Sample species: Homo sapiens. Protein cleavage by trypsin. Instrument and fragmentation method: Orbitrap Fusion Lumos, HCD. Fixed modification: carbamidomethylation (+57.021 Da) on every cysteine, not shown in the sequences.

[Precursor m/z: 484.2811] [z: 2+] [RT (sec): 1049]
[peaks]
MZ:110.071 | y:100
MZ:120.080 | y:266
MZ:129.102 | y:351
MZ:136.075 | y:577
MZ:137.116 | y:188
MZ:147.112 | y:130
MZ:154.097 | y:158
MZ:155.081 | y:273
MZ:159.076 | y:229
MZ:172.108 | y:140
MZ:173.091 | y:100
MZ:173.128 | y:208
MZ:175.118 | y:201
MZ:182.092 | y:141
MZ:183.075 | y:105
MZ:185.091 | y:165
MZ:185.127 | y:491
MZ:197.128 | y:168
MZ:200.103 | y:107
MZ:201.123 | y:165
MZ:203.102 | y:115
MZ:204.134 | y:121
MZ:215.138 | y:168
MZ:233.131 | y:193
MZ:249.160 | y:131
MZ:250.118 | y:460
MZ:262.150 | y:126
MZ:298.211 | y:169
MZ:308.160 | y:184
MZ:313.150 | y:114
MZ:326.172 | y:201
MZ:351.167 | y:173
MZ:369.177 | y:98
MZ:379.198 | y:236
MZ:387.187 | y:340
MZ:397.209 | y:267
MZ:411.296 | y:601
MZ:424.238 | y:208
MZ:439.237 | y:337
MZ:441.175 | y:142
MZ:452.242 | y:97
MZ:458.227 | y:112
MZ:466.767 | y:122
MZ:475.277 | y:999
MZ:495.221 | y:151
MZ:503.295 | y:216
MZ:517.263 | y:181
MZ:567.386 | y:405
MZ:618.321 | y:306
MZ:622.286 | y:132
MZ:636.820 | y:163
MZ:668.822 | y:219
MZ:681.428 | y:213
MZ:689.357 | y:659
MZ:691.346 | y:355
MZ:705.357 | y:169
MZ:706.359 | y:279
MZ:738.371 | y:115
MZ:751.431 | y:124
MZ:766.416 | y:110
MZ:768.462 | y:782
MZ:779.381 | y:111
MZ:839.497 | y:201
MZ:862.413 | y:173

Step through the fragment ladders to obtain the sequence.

The precursor sits at m/z 484.2811 with charge 2+, so the neutral mass is 966.548 Da.

y ladder (C-terminus first), start = water + proton (19.018):
y1 185.127: +166.109 = R(+10.01)
y2 298.211: +113.084 = L/I
y3 411.296: +113.085 = L/I
y ion 567.386: +156.090 = a gap consistent with R, or G + V
y ion 681.428: +114.042 = N
y ion 768.462: +87.034 = S
y ion 839.497: +71.035 = A
Remainder from the last y ion to MH+: 128.06 = Q

That gives QASN[gap 156.090]LLR(+10); these steps do not settle the rest. Mass does not tell L from I, so L stands for either.

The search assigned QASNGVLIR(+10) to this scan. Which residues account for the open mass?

156.090 Da is GV, whose residues add up to 156.090.
Calculated mass 966.549 Da; observed 966.548 Da.

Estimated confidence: secure
Assigned peaks:
172.108	a2
182.092	b2-H2O
183.075	b2-NH3
185.127	y1
200.103	b2
298.211	y2
411.296	y3
441.175	b5-NH3
475.277	parent-H2O 2+
567.386	y5
681.428	y6
751.431	y7-NH3
766.416	b8-NH3
768.462	y7
839.497	y8